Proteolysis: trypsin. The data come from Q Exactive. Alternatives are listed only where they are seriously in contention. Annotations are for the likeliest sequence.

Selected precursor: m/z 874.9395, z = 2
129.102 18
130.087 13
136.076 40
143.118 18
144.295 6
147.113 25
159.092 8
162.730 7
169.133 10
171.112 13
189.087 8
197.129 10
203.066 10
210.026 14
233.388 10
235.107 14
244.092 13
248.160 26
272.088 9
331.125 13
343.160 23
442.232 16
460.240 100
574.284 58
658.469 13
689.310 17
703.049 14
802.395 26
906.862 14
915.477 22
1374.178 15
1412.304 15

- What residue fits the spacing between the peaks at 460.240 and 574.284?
  A residue mass of 114.043, that of asparagine (N), matches the observed gap of 114.044.

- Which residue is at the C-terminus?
  Lysine [K].

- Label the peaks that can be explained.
  147.113 [y1], 248.160 [y2], 460.240 [y4], 574.284 [y5], 689.310 [y6], 802.395 [y7], 915.477 [y8], 171.112 [b2], 129.102 [y1-H2O], 130.087 [y1-NH3], 442.232 [y4-H2O], 143.118 [a2], 203.066 [internal SD], 235.107 [internal FS], 244.092 [internal DQ], 331.125 [internal SDQ], 343.160 [internal DQV]

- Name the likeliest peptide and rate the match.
  GLFSSDQVLLDNPDTK
Chance of being right: 0.99

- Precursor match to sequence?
  Against the calculated m/z of 874.9387, the error is +0.9 ppm.